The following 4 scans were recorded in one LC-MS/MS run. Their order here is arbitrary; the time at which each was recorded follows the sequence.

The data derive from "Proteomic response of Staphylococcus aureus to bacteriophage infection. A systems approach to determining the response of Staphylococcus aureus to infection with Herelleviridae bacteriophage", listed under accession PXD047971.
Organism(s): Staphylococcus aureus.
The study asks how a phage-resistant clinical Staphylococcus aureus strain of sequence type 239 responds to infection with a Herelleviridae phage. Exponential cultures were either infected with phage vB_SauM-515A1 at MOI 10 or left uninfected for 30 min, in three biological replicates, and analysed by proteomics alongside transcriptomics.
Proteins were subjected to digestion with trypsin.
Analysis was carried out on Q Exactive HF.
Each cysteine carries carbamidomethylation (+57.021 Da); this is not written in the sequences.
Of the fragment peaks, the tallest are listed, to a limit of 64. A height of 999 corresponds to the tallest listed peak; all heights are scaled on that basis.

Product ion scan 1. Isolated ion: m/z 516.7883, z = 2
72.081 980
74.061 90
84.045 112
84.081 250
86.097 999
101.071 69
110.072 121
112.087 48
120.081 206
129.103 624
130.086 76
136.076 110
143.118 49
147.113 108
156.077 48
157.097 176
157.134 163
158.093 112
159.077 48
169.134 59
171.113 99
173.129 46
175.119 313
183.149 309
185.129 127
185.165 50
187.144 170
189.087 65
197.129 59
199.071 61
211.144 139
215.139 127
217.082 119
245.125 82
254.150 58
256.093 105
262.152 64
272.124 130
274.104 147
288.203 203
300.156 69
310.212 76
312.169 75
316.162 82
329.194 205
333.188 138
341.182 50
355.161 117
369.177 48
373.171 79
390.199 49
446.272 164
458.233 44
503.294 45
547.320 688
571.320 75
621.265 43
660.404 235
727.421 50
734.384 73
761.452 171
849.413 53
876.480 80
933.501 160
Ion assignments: 86.097 = immonium L/I; 72.081 = immonium V; 547.320 = y5; 129.103 = a2; 175.119 = y1; 660.404 = y6; 157.097 = b2; 761.452 = y7; 187.144 = int(TI-28); 446.272 = y4; 157.134 = int(LA-28); 933.501 = y9; 274.104 = int(GDT); 333.188 = y3; 272.124 = b3; 185.129 = int(LA); 215.139 = int(TI); 217.082 = int(DT); 355.161 = b4-18; 158.093 = y1-17; 256.093 = int(GDT-18); 74.061 = immonium T; 316.162 = y3-17; 245.125 = y2-17; 876.480 = y8; 373.171 = b4; 189.087 = int(DT-28); 262.152 = y2; 199.071 = int(DT-18); 197.129 = int(TI-18); 159.077 = int(AS); 112.087 = immonium R-17
Candidates, best first:
* VGDTITLASR (99%)
Eluted at 55.6 min

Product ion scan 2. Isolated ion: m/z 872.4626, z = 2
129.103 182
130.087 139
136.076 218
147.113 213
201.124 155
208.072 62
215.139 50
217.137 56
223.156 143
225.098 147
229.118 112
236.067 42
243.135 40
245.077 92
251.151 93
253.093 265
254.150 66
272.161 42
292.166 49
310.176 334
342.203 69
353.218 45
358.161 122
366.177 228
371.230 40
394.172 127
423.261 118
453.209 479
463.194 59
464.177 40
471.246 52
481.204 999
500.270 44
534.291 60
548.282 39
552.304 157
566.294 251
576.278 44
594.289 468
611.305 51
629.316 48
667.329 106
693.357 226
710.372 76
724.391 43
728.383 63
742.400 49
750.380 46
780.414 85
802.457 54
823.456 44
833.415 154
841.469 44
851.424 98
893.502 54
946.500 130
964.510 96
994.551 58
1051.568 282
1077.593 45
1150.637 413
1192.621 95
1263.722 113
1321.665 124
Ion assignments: 481.204 = b4; 453.209 = a4; 594.289 = b5; 1150.637 = y10; 310.176 = y2; 1051.568 = y9; 253.093 = int(DH); 566.294 = a5; 366.177 = int(IDH); 693.357 = b6; 136.076 = immonium Y; 147.113 = y1; 129.103 = y1-18; 552.304 = y4; 201.124 = a2; 833.415 = b8-18; 225.098 = int(DH-28); 223.156 = int(HI-28); 130.087 = y1-17; 946.500 = b9-18; 1321.665 = b12; 358.161 = int(LDE); 423.261 = y3; 1263.722 = y11; 229.118 = b2; 667.329 = y5; 851.424 = b8; 964.510 = b9; 1192.621 = b11; 251.151 = int(HI); 245.077 = int(DE); 780.414 = y6; 342.203 = int(LLD); 254.150 = int(GTL-18); 534.291 = y4-18; 463.194 = b4-18; 994.551 = y8; 893.502 = y7; 471.246 = int(LLDE); 215.139 = int(TL); 292.166 = y2-18; 750.380 = b7; 1077.593 = b10; 576.278 = b5-18; 272.161 = int(GTL); 371.230 = int(IVGT); 243.135 = int(EL)
Candidates, best first:
* DIDHIVGTLLDELYK (99%)
Eluted at 123.2 min

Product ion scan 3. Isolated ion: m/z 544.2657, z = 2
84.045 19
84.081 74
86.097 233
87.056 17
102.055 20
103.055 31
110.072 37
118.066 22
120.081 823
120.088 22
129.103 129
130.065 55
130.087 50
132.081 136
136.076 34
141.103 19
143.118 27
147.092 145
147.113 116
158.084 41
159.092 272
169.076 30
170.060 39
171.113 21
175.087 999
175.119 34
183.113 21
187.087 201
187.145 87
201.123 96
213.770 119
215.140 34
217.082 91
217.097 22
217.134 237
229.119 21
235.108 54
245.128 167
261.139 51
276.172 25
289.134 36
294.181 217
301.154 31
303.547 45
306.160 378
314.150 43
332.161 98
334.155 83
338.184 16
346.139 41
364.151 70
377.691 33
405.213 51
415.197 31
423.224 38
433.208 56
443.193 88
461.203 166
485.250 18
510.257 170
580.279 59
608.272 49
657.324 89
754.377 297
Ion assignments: 120.081 = immonium F; 306.160 = a2; 754.377 = y6; 159.092 = immonium W; 294.181 = y2; 510.257 = y4; 461.203 = int(PFSE); 129.103 = y1-18; 147.113 = y1; 332.161 = int(PFS); 657.324 = y5; 334.155 = b2; 84.081 = immonium K-17; 364.151 = int(FSE); 405.213 = y3-18; 130.087 = y1-17; 608.272 = int(PFSEF); 314.150 = int(PFS-18); 346.139 = int(FSE-18); 423.224 = y3; 377.691 = y6^2; 276.172 = y2-18; 102.055 = immonium E; 84.045 = immonium E-18
Candidates, best first:
* FWPFSEFK (99%)
Eluted at 103.9 min

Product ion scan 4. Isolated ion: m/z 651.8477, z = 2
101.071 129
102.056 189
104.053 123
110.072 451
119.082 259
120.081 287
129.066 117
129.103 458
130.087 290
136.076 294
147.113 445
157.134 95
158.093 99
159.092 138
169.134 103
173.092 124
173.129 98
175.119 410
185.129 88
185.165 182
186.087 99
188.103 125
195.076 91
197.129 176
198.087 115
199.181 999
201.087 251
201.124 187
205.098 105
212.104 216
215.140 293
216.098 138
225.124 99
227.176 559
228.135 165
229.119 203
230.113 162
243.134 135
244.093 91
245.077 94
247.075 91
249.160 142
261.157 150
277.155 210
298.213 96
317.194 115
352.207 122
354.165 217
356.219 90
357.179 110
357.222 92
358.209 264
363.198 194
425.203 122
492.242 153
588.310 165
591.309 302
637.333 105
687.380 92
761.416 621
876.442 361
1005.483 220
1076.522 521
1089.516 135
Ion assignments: 199.181 = a2; 761.416 = y7; 227.176 = b2; 1076.522 = y10; 175.119 = y1; 876.442 = y8; 591.309 = y5; 1005.483 = y9; 363.198 = y3; 102.056 = immonium E; 492.242 = y4; 158.093 = y1-17; 298.213 = b3
Candidates, best first:
* LLAEDGIVESTR (99%)
Eluted at 64.2 min